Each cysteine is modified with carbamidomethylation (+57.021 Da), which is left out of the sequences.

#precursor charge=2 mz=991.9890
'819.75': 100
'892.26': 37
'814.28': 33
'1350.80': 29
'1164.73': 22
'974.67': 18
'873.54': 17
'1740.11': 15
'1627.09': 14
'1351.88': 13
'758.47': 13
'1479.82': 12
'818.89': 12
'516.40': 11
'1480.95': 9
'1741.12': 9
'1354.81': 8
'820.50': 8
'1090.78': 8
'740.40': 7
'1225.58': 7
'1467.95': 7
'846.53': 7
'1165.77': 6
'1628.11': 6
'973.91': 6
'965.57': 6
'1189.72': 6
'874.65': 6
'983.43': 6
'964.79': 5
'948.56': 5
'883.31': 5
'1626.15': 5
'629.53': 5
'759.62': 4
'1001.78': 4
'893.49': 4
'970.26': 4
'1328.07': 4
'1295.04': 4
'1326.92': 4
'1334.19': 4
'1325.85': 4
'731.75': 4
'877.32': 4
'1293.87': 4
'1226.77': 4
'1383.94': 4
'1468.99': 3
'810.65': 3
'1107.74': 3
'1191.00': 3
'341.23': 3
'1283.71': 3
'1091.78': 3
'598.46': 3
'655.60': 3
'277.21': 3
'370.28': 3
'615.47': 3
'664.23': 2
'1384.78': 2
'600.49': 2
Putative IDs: {"SLGVFEGEYKDEISANPK": "99%"}
Mods: none | Precursor error: +0.1 ppm | Share of listed intensity explained: 71% | Protein's organism: Staphylococcus aureus | Precursor neutral mass: 1981.963 Da | Residues whose order the peaks leave open: G3-V4, S14-N16, P17-K18
Assignments: 341.23 y3-17, 516.40 y5, 615.47 b6-18, 629.53 y6, 758.47 y7, 759.62 y7 M+1, 814.28 y14^2, 819.75 b8, 873.54 y8, 874.65 y8 M+1, 892.26 y16^2, 948.56 y17^2, 1001.78 y9, 1164.73 y10, 1165.77 y10 M+1, 1225.58 b11, 1226.77 b11 M+1, 1293.87 y11, 1350.80 y12, 1351.88 y12 M+1, 1354.81 b12, 1467.95 b13, 1468.99 b13 M+1, 1479.82 y13, 1480.95 y13 M+1, 1627.09 y14, 1628.11 y14 M+1, 1740.11 b16, 1741.12 b16 M+1

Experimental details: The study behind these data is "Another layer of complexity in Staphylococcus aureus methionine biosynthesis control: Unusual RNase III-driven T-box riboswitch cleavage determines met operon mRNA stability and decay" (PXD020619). Sampled organism(s): Staphylococcus aureus subsp. aureus str. Newman. Experimental condition: strain: Newman; material: cells; medium: chemically defined medium without methionine; treatment: methionine addition after methionine deprivation; dose: 10 mM methionine. The protease used was trypsin. The fragment scans are low resolution (about ±0.5 m/z).